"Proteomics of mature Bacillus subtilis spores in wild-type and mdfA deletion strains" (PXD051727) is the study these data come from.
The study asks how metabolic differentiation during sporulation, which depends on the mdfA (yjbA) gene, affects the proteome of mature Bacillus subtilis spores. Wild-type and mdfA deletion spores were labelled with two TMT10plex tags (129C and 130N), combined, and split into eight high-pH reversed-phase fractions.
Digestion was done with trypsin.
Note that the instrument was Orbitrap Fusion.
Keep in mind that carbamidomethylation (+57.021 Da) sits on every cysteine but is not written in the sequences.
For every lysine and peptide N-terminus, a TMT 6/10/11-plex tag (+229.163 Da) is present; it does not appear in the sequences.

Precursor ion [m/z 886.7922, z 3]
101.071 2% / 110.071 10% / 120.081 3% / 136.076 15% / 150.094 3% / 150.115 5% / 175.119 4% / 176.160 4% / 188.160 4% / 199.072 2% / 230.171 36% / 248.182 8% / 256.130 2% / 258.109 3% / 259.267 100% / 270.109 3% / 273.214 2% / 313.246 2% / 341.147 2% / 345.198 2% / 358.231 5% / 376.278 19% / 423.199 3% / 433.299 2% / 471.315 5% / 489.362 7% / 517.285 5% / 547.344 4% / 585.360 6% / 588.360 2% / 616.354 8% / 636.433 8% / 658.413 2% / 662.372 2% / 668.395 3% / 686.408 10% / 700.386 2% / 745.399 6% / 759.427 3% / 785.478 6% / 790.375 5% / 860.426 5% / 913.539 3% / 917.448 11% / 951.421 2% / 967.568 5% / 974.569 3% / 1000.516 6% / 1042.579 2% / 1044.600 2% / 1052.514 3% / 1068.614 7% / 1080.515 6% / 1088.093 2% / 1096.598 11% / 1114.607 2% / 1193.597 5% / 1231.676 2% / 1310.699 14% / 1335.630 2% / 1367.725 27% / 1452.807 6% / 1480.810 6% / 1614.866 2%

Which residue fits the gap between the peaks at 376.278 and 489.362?
The spacing of 113.084 matches leucine or isoleucine (L/I), whose residue mass is 113.084.

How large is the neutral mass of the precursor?
The expression (m/z − 1.00728) × 3 evaluates to 2657.355 Da.

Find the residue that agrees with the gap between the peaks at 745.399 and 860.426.
The distance between the peaks is 115.027, which fits the residue mass of asparagine (N) with deamidation, 115.027.

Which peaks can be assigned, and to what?
376.278 → y_1
489.362 → y_2
636.433 → y_3
974.569 → y_7
1231.676 → y_10
345.198 → b_1
517.285 → b_3
616.354 → b_4
745.399 → b_5
860.426 → b_6
917.448 → b_7
1080.515 → b_8
1193.597 → b_9
588.360 → a_4
1052.514 → a_8
258.109 → int(AGE)
110.071 → immonium H
120.081 → immonium F
136.076 → immonium Y
230.171 → tag ion

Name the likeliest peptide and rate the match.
{"DTAVEN[Deamidated]GYLYAGEAGSGHFLK": "99%"}

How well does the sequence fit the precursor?
From the calculated m/z, 886.7866, an error of +6.3 ppm follows.

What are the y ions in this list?
y1, y2, y3, y7 and y10.